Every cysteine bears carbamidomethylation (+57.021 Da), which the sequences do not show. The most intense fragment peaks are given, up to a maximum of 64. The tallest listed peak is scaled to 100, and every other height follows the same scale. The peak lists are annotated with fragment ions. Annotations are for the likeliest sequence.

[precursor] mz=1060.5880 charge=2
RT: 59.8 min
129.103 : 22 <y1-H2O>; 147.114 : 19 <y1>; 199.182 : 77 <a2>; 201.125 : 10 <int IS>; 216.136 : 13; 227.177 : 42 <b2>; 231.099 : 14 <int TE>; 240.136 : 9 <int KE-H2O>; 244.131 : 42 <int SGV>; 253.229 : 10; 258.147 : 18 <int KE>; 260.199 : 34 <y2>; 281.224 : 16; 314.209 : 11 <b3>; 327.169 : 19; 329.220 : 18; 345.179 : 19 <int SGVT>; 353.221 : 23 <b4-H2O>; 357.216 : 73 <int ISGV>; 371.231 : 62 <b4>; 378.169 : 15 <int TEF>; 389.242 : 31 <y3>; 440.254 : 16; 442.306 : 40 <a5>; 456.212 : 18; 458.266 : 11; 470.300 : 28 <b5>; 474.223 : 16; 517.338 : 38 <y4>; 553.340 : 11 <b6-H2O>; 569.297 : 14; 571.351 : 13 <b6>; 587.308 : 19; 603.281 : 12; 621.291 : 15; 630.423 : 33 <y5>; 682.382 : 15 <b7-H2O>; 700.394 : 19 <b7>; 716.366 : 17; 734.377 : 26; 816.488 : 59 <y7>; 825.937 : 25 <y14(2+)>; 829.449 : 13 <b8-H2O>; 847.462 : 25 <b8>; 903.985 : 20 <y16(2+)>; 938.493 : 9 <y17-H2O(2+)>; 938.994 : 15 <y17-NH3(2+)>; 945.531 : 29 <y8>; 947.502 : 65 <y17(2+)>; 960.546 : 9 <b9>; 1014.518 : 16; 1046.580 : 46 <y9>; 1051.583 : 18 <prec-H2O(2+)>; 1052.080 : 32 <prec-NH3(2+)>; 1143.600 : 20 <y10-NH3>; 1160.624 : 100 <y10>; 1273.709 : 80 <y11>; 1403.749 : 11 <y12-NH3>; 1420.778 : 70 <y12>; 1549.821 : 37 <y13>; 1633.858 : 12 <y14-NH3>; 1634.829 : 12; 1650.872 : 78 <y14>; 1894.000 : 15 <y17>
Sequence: LISGVTEFLNTEGELKELK
Certainty: 99%
PTMs: none
Calculated monoisotopic mass: 2119.1413 Da
Mass error: +9.5 ppm
Explained intensity: 85%
Species: Homo sapiens

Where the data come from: The sample was prepared from Homo sapiens. The proteins underwent trypsin digestion. Acquired with HCD fragmentation.